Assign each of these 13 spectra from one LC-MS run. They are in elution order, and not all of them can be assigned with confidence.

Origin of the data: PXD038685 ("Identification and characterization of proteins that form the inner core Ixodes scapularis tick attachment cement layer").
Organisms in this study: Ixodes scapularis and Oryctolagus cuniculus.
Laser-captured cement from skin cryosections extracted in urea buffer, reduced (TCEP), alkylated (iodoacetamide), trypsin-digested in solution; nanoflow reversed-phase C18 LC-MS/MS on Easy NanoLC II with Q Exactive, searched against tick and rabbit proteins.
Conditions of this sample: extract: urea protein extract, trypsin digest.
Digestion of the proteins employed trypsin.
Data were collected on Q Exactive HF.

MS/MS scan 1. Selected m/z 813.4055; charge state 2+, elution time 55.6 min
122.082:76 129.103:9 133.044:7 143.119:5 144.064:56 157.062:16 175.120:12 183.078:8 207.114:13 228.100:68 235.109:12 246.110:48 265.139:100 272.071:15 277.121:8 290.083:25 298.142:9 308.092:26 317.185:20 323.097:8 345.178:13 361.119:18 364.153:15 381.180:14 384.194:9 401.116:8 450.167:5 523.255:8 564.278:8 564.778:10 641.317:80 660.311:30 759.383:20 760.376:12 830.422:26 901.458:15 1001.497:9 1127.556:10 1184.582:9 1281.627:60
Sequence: SSAVPGPEAAVANEGNR (0.99)
Chemical formula: C66H108N22O26; Mass error: +9.8 ppm; Backbone bonds with an ion: 9 of 16; Organism: Ixodes scapularis; Stretches of unproven order: S1-A3, P7-E8, A12-N16
Ion assignments: y1 = 175.120, y6 = 660.311, y7 = 759.383, y8 = 830.422, y9 = 901.458, y11 = 1127.556, y11++ = 564.278, y12 = 1184.582, y13 = 1281.627, y13++ = 641.317, b3 = 246.110, b4 = 345.178, b2-H2O = 157.062, b3-H2O = 228.100, a4 = 317.185, PEA internal = 298.142, PGPE internal = 381.180, PGPEAA internal = 523.255, y11++ M+1 = 564.778

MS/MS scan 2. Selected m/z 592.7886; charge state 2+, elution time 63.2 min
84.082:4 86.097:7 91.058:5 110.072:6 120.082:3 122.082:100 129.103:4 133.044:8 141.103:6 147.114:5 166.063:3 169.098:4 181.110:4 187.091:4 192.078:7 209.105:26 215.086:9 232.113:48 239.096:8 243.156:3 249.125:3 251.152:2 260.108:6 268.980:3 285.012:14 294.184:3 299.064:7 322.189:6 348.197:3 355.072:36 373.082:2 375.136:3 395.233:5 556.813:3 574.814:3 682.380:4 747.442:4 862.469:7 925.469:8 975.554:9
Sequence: C(cam)VDQSSITFK (0.85); anything else (0.15)
Chemical formula: C50H81N13O18S; Mass error: +7.0 ppm; Backbone bonds with an ion: 6 of 9; Stretches of unproven order: C1-V2, S5-I7
Ion assignments: y1 = 147.114, y2 = 294.184, y3 = 395.233, y6 = 682.380, y8 = 925.469, b2 = 260.108, b3 = 375.136, y1-H2O = 129.103, a1 = 133.044, a2 = 232.113, imm(K-NH3) = 84.082, imm(L/I) = 86.097, imm(F) = 120.082

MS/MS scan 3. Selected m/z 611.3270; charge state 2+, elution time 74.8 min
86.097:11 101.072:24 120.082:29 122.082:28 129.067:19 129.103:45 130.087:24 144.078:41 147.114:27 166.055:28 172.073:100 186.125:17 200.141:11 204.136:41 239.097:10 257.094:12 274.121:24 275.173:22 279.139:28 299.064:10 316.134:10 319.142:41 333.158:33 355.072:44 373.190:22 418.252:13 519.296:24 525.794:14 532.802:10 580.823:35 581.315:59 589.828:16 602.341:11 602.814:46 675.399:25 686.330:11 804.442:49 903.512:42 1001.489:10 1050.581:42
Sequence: (carb)-QFVERPFAGK (0.90)
Chemical formula: C56H84N16O15; Mass error: +7.6 ppm; Backbone bonds with an ion: 8 of 9; Stretches of unproven order: P6-F7
Ion assignments: y1 = 147.114, y2 = 204.136, y3 = 275.173, y5 = 519.296, y6 = 675.399, y7 = 804.442, y8 = 903.512, y9 = 1050.581, y9++ = 525.794, b1 = 172.073, b2 = 319.142, y1-H2O = 129.103, y1-NH3 = 130.087, y2-H2O = 186.125, b5-NH3 = 686.330, b8-NH3 = 1001.489, a1 = 144.078, precursor-NH3++ = 602.814, AG internal = 129.067, PFAG internal = 373.190, imm(Q) = 101.072, imm(F) = 120.082

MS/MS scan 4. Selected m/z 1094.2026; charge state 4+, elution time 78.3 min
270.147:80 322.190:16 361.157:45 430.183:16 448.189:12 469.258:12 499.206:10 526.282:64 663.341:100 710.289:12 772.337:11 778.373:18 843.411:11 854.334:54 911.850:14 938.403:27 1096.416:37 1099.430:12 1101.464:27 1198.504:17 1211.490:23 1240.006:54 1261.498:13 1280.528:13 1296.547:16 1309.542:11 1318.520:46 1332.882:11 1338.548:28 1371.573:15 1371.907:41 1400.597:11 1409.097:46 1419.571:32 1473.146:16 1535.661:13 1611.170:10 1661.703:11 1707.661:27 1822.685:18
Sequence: TC(cam)VSSSC(cam)AEATC(cam)DKPQIGPQC(cam)TLDC(cam)QTGC(cam)YC(cam)DHGFFR (0.75); anything else (0.25)
Ion assignments: y2 = 322.190, y3 = 469.258, y4 = 526.282, y5 = 663.341, y6 = 778.373, y7 = 938.403, y8 = 1101.464, y9 = 1261.498, y10 = 1318.520, y11 = 1419.571, y11++ = 710.289, y13 = 1707.661, y13++ = 854.334, y14 = 1822.685, y14++ = 911.850, y19++ = 1211.490, y20++ = 1240.006, y21++ = 1296.547, y23++ = 1409.097, y24++ = 1473.146, y32+++ = 1280.528, y33+++ = 1309.542, y34+++ = 1338.548, y35+++ = 1371.573, b3 = 361.157, b4 = 448.189, b4-H2O = 430.183, y35+++ M+1 = 1371.907

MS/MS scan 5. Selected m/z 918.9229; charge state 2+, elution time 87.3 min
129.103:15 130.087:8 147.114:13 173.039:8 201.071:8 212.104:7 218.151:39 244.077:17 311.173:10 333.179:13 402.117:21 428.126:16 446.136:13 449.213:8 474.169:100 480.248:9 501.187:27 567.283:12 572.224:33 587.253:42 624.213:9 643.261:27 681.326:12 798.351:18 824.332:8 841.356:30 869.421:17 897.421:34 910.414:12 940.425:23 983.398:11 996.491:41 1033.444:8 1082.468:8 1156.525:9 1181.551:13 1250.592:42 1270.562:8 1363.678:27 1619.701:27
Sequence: M(ox)AASD(-h2o)LPNVVC(cam)NSFDAK (0.50); M(ox)AAS(-h2o)DLPNVVC(cam)NSFDAK (0.35); anything else (0.15)
The site of the modification is ambiguous.
Ion assignments under the best match: y1 = 147.114, y2 = 218.151, y3 = 333.179, y4 = 480.248, y5 = 567.283, y6 = 681.326, y7 = 841.356, y8 = 940.425, y11 = 1250.592, y12 = 1363.678, b5 = 474.169, b6 = 587.253, b8 = 798.351, b9 = 897.421, b10 = 996.491, b11 = 1156.525, b12 = 1270.562, b15 = 1619.701, y1-H2O = 129.103, y1-NH3 = 130.087, y7-NH3 = 824.332, b2-H2O = 201.071, a9 = 869.421, precursor-NH3++ = 910.414, PN internal = 212.104, PNV internal = 311.173

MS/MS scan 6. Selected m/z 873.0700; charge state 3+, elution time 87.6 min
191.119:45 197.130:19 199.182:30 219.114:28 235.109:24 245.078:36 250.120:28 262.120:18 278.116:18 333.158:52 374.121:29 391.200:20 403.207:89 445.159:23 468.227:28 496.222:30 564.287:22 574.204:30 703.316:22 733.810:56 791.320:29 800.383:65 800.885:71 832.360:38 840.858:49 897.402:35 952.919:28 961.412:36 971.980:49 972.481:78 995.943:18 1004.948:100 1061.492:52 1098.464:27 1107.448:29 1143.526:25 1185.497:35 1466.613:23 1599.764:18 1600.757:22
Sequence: AFNYLSQLVDGSHSHEEQGDGNGR (0.99)
Chemical formula: C109H161N35O41; Mass error: +11.2 ppm; Backbone bonds with an ion: 14 of 23; Organism: Ixodes scapularis; Stretches of unproven order: A1-F2, S6-Q7, G11-H13, Q18-D20, G21-R24
Ion assignments: y4 = 403.207, y7 = 703.316, y8 = 832.360, y9 = 961.412, y10 = 1098.464, y11 = 1185.497, y14 = 1466.613, y14++ = 733.810, y15++ = 791.320, y16++ = 840.858, y17++ = 897.402, y19++ = 1004.948, y20++ = 1061.492, b2 = 219.114, b3 = 333.158, b4 = 496.222, y18-NH3++ = 952.919, y19-H2O++ = 995.943, a2 = 191.119, a4 = 468.227, NY-CO internal = 250.120, FN internal = 262.120, NY internal = 278.116, NYL internal = 391.200

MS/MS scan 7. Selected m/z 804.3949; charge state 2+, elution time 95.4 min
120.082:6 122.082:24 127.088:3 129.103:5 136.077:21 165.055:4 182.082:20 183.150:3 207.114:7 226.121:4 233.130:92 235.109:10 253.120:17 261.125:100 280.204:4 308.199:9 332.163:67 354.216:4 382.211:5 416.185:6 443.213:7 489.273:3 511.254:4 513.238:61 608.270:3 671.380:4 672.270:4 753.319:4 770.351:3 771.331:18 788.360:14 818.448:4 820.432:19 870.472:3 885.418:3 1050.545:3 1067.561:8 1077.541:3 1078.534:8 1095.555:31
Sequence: GPAGVENYPPIPYAY (0.99)
Chemical formula: C77H106N16O22; Mass error: +5.3 ppm; Backbone bonds with an ion: 9 of 14; Organism: Ixodes scapularis; Stretches of unproven order: G1-A3, G4-V5, N7-Y8, P10-I11
Ion assignments: y1 = 182.082, y2 = 253.120, y3 = 416.185, y4 = 513.238, y7 = 820.432, b3 = 226.121, b5 = 382.211, b6 = 511.254, b8 = 788.360, b9 = 885.418, b11 = 1095.555, y2-H2O = 235.109, b7-NH3 = 608.270, b8-H2O = 770.351, b8-NH3 = 771.331, b11-H2O = 1077.541, b11-NH3 = 1078.534, a2 = 127.088, a5 = 354.216, a11 = 1067.561, PPI internal = 308.199, PYA internal = 332.163, imm(Y) = 136.077

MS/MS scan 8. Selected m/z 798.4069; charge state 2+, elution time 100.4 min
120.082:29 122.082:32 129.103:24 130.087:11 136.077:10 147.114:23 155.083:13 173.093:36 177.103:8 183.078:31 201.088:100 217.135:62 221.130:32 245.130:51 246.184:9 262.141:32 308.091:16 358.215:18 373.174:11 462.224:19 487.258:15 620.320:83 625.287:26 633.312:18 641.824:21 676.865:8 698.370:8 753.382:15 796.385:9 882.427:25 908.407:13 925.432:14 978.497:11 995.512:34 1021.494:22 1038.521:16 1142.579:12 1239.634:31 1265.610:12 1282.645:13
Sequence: unidentified

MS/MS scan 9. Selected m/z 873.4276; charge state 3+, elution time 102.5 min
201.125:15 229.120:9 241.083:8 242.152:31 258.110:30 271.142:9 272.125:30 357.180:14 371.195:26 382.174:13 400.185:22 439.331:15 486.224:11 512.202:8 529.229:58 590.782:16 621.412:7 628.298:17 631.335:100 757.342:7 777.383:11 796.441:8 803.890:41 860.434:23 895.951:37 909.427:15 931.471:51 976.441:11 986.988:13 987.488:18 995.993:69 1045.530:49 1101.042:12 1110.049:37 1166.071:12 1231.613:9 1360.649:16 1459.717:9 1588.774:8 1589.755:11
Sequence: (carb)-DLQEVEAALPITDRDYDHVYGR (0.70); anything else (0.30)
Ion assignments: y5 = 631.335, y7 = 909.427, y9++ = 590.782, y13++ = 803.890, y14++ = 860.434, y15++ = 895.951, y16++ = 931.471, y17++ = 995.993, y18++ = 1045.530, y19++ = 1110.049, b2 = 272.125, b3 = 400.185, b4 = 529.229, b5 = 628.298, b6 = 757.342, y13-H2O = 1588.774, y13-NH3 = 1589.755, y17-H2O++ = 986.988, y19-H2O++ = 1101.042, b3-H2O = 382.174, b4-NH3 = 512.202, EV-CO internal = 201.125, EV internal = 229.120, LQ internal = 242.152, QE internal = 258.110, QEV internal = 357.180, LQE internal = 371.195, QEVE internal = 486.224, y17-H2O++ M+1 = 987.488

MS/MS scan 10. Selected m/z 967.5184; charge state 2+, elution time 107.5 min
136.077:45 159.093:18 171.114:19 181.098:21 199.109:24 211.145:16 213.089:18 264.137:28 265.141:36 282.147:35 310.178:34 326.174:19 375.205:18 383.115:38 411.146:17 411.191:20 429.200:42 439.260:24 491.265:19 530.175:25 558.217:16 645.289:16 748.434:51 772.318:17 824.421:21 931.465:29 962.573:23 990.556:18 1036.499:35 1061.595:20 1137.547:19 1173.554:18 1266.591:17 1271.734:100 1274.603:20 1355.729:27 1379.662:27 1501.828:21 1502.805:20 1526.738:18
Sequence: YAPTTEPLAIEPDLLKY (0.90)
Chemical formula: C91H140N18O28; Mass error: +7.1 ppm; Backbone bonds with an ion: 6 of 16; Organism: Ixodes scapularis; Stretches of unproven order: Y1-T4, T5-E6, P7-L8, I10-E11, P12-L15, K16-Y17
Ion assignments: y2 = 310.178, y6 = 748.434, y8 = 990.556, y9 = 1061.595, y11 = 1271.734, y13 = 1501.828, b6-H2O = 645.289, PDL internal = 326.174, PTTE internal = 429.200, PDLL internal = 439.260, imm(Y) = 136.077

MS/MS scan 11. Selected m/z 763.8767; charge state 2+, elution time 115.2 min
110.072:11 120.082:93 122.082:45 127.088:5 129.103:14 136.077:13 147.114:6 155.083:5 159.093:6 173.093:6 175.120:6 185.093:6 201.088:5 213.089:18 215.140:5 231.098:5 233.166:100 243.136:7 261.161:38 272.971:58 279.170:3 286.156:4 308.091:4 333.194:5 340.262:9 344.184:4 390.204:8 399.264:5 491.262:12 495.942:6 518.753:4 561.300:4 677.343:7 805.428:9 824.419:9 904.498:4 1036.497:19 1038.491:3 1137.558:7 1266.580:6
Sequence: FLETPDFWGTWK (0.99)
Chemical formula: C76H99N15O19; Mass error: +9.6 ppm; Backbone bonds with an ion: 8 of 11; Stretches of unproven order: F1-L2, P5-D6, G9-T10
Ion assignments: y1 = 147.114, y2 = 333.194, y4 = 491.262, y5 = 677.343, y6 = 824.419, y8++ = 518.753, y9 = 1137.558, y10 = 1266.580, b2 = 261.161, b3 = 390.204, b8 = 1036.497, y1-H2O = 129.103, a2 = 233.166, PD-CO internal = 185.093, PD internal = 213.089, LE-CO internal = 215.140, ET internal = 231.098, LE internal = 243.136, LET internal = 344.184, imm(F) = 120.082, imm(W) = 159.093

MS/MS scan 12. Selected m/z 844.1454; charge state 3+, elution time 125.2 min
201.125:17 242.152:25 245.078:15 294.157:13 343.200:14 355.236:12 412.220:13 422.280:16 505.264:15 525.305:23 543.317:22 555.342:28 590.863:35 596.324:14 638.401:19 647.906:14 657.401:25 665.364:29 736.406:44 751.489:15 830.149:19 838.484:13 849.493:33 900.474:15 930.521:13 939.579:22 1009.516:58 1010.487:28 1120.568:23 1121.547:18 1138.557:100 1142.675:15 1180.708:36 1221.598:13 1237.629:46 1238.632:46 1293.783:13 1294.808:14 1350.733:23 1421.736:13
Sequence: AVATSLKPK(carb)VAALVEC(cam)IANEFKK (0.85); anything else (0.15)
Chemical formula: C113H192N30O33S; Mass error: +6.1 ppm; Backbone bonds with an ion: 14 of 22; Organism: Ixodes scapularis; Stretches of unproven order: A1-A3, S5-L6, P8-K9, V10-A11, N19-E20, F21-K23
Ion assignments: y3 = 422.280, y5 = 665.364, y6 = 736.406, y7 = 849.493, y8 = 1009.516, y8++ = 505.264, y9 = 1138.557, y10 = 1237.629, y11 = 1350.733, y12 = 1421.736, y16++ = 930.521, b3 = 242.152, b4 = 343.200, b6 = 543.317, b9 = 939.579, b11++ = 555.342, b12 = 1180.708, b12++ = 590.863, b13 = 1293.783, y9-H2O = 1120.568, y9-NH3 = 1121.547, b5-H2O = 412.220, b6-H2O = 525.305, b13-H2O++ = 638.401, precursor-NH3+++ = 838.484, SL internal = 201.125, VAAL internal = 355.236, y10 M+1 = 1238.632

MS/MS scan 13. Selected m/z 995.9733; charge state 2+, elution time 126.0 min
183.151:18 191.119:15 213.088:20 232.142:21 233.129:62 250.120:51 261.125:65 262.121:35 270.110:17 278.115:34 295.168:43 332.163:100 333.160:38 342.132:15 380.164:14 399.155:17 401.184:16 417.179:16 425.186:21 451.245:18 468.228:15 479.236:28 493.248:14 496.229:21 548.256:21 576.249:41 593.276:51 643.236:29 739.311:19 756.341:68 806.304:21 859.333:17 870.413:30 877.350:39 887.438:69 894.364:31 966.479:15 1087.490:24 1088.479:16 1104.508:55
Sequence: FGPDENYAPIPYAFNYL (0.85); anything else (0.15)
Chemical formula: C97H127N19O27; Mass error: +8.6 ppm; Backbone bonds with an ion: 4 of 16; Organism: Ixodes scapularis; Stretches of unproven order: F1-D4, E5-A8, P9-I10, P11-N15, Y16-L17
Ion assignments: y2 = 295.168, y7 = 887.438, b4 = 417.179, b8 = 894.364, b10 = 1104.508, y7-NH3 = 870.413, b6-NH3 = 643.236, b7-NH3 = 806.304, b8-NH3 = 877.350, b10-NH3 = 1087.490, GPD internal = 270.110, YAP internal = 332.163, AFN internal = 333.160, PDE internal = 342.132, GPDE internal = 399.155, FNY internal = 425.186, PYAF internal = 479.236, PYAFN internal = 593.276, PYAFNY internal = 756.341